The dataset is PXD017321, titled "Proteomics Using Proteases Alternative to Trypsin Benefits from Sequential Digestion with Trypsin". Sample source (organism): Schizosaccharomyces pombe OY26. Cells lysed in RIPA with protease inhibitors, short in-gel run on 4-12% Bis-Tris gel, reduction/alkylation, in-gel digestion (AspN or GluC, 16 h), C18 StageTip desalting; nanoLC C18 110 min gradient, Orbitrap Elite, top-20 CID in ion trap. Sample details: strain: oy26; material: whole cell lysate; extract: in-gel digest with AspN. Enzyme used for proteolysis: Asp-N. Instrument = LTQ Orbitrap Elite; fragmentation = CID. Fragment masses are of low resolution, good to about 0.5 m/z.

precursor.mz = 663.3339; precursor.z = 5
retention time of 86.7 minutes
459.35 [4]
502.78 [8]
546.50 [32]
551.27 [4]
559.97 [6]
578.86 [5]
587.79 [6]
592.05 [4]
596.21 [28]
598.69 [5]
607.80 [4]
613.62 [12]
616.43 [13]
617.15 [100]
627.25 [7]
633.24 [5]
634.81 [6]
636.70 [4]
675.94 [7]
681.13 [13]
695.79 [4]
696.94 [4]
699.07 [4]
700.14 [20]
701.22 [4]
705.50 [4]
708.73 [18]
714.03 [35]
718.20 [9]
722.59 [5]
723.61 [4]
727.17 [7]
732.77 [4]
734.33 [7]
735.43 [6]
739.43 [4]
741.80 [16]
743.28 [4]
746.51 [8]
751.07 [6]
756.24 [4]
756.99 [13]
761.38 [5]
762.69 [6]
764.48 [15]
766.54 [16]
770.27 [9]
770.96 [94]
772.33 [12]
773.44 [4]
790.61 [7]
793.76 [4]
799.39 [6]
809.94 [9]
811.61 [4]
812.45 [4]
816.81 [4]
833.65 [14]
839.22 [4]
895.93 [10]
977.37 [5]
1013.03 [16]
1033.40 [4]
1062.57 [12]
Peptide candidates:
- DSKVDSALETQFAAGRLYAVVSSRPGQSGRC(+57.02) | fairly high
Modifications: carbamidomethylation on C31 | Monoisotopic mass: 3311.6317 Da | Mass error: +0.4 ppm
Peak identities:
- 502.78: y9^2
- 546.50: y15^3 or y10^2
- 681.13: y13^2
- 708.73: b20^3
- 714.03: y20^3
- 743.28: y7-H2O
- 761.38: y7
- 809.94: y15-H2O^2
- 895.93: b17^2